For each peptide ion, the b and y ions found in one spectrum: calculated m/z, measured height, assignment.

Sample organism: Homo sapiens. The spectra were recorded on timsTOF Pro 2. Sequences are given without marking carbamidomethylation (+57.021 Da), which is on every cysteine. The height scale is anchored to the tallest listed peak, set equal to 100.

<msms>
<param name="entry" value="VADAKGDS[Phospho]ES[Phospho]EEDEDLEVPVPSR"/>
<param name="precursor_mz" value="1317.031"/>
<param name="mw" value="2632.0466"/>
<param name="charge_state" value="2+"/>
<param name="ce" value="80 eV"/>
<masses>286.140 357.177 359.204 458.272 485.272 542.293 555.325 654.393 657.320 783.436 896.520 953.361 1011.547 1140.589 1255.616 1378.445 1384.659 1493.472 1513.702 1680.700 1809.743 1976.741 1979.668</masses>
<heights>37 20 60 25 16 15 100 48 17 25 25 14 21 12 10 14 14 9 14 12 3 3 8</heights>
<annotation>"b(3)" "b(4)" "y(3)" "y(4)" "b(5)" "b(6)" "y(5)" "y(6)" "b(7)" "y(7)" "y(8)" "b(9)" "y(9)" "y(10)" "y(11)" "b(12)" "y(12)" "b(13)" "y(13)" "y(14)" "y(15)" "y(16)" "b(17)"</annotation>
</msms>

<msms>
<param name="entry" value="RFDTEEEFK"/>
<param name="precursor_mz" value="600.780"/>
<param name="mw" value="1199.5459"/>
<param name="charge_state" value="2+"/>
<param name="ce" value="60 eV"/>
<masses>294.181 304.177 419.204 520.251 552.266 649.294 681.309 778.337 907.379 1054.448</masses>
<heights>50 20 100 13 3 66 7 47 64 15</heights>
<annotation>"y(2)" "b(2)" "b(3)" "b(4)" "y(4)" "b(5)" "y(5)" "b(6)" "b(7)" "b(8)"</annotation>
</msms>

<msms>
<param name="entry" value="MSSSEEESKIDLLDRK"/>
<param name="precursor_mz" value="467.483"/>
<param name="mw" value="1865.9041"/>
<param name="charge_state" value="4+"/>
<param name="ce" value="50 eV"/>
<masses>303.214 393.144 418.241 498.203 531.325 544.327 608.848 612.258 644.409 759.436 872.520 1000.615 1216.690</masses>
<heights>75 75 85 30 67 98 60 52 98 85 100 50 30</heights>
<annotation>"y(2)" "b(4)" "y(3)" "b(9)++" "y(4)" "y(9)++" "y(10)++" "b(11)++" "y(5)" "y(6)" "y(7)" "y(8)" "y(10)"</annotation>
</msms>

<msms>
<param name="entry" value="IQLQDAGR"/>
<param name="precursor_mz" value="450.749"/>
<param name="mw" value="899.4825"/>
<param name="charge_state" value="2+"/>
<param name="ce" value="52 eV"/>
<masses>175.119 242.150 303.178 418.204 483.293 546.263 659.347 787.406</masses>
<heights>62 66 100 33 47 38 45 37</heights>
<annotation>"y(1)" "b(2)" "y(3)" "y(4)" "b(4)" "y(5)" "y(6)" "y(7)"</annotation>
</msms>

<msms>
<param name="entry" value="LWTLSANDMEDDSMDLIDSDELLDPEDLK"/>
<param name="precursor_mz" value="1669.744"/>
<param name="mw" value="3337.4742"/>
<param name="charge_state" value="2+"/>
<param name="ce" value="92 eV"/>
<masses>300.171 375.224 601.319 601.334 716.346 829.430 1501.727</masses>
<heights>100 74 91 58 70 45 48</heights>
<annotation>"b(2)" "y(3)" "y(5)" "b(5)" "y(6)" "y(7)" "y(13)"</annotation>
</msms>

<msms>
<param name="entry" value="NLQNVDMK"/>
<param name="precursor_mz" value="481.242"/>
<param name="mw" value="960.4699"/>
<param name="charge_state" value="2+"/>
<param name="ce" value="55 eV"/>
<masses>228.134 278.153 356.193 393.180 492.249 606.292 734.350</masses>
<heights>35 100 33 37 56 25 27</heights>
<annotation>"b(2)" "y(2)" "b(3)" "y(3)" "y(4)" "y(5)" "y(6)"</annotation>
</msms>

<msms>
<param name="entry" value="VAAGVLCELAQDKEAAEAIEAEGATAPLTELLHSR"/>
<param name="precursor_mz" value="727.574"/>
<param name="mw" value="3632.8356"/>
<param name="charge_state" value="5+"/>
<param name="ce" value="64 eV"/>
<masses>262.151 299.171 398.240 399.210 484.780 512.294 533.306 568.825 619.349 625.378 683.378 754.421 855.468 968.552 1065.605 1136.642 1237.690 1308.727 1365.749 1484.741 1494.791</masses>
<heights>76 12 69 91 66 91 90 95 84 93 100 50 63 71 43 24 29 59 55 40 31</heights>
<annotation>"y(2)" "b(4)" "b(5)" "y(3)" "y(8)++" "y(4)" "y(9)++" "y(10)++" "y(11)++" "y(5)" "y(13)++" "y(6)" "y(7)" "y(8)" "y(9)" "y(10)" "y(11)" "y(12)" "y(13)" "b(14)" "y(14)"</annotation>
</msms>